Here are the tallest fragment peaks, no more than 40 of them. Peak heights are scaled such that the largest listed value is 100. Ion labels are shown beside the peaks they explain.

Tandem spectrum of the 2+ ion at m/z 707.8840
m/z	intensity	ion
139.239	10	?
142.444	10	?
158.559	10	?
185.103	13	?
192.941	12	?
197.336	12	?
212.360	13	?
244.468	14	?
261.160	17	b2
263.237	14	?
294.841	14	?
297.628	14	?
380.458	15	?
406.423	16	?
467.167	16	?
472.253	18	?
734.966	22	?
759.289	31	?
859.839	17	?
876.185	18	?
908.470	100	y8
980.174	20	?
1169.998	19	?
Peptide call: LFFVPEVTTFSK - low, 60%
Measured neutral mass: 1413.753 Da

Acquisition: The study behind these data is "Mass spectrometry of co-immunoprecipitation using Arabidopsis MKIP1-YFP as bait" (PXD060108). Sample species: Arabidopsis thaliana. Soluble leaf proteins immunoprecipitated with anti-YFP µMACS beads; TCA precipitation, microwave trypsin digestion, optional Phoenix cleanup; nanoAcquity C18 90-min gradient, Q Exactive DDA top12 HCD; MaxQuant. Conditions of this sample: strain: Col-0; extract: anti-YFP co-immunoprecipitate. Proteins were cut into peptides with trypsin. Spectrometer: Q Exactive. Note that fragments of known charge are reported as if singly charged.